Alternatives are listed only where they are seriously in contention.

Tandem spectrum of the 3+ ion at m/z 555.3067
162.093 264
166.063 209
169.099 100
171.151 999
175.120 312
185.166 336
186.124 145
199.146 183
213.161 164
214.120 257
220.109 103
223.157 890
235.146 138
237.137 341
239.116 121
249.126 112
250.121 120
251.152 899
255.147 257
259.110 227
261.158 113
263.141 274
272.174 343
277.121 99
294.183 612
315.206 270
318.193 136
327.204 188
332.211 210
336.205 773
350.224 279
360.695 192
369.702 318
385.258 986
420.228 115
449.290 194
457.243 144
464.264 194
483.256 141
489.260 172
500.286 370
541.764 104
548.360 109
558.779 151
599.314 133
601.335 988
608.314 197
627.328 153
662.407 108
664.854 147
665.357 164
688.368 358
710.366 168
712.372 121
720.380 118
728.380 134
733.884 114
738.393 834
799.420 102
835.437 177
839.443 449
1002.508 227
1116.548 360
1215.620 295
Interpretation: VVHLVNYTHTDLPR
P(correct): 0.99
PTMs: none | Formula: C75H118N22O21 | Precursor mass error: +8.5 ppm | Share of listed intensity explained: 75% | Cleavages seen: 12 of 13 | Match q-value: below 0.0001 | Source protein: Perilipin (692833, Q2F665) | Location: 270-283 | Precursor neutral mass: 1662.898 Da | Order taken from the database: none
Identified fragments: {"171.151": "a2", "601.335": "y5", "385.258": "y3", "251.152": "internal HL", "223.157": "internal HL-28", "738.393": "y6", "336.205": "b3", "839.443": "y7", "500.286": "y4", "1116.548": "y9", "272.174": "y2", "237.137": "internal VH", "185.166": "internal LV-28", "369.702": "y6^2", "175.120": "y1", "1215.620": "y10", "350.224": "internal VHL", "214.120": "internal VN", "255.147": "y2-17", "1002.508": "y8", "608.314": "y10^2", "464.264": "internal HLVN", "449.290": "b4", "360.695": "y6-18^2", "327.204": "internal LVN", "199.146": "b2", "489.260": "y12^3", "665.357": "y11^2 M+1", "213.161": "internal LV", "558.779": "y9^2", "664.854": "y11^2", "186.124": "internal VN-28", "483.256": "y4-17", "318.193": "b3-18", "599.314": "y10-18^2", "239.116": "internal TH", "720.380": "y6-18", "420.228": "y7^2", "548.360": "b5", "662.407": "b6"}

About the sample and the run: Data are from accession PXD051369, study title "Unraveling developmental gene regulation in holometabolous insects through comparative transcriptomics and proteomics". The material is from Bombyx mori. Sample conditions: material: whole animal; time: egg, freshly laid (white); stage: egg. The digest was prepared with trypsin. Note that the data were acquired on Orbitrap Exploris 480 with HCD fragmentation.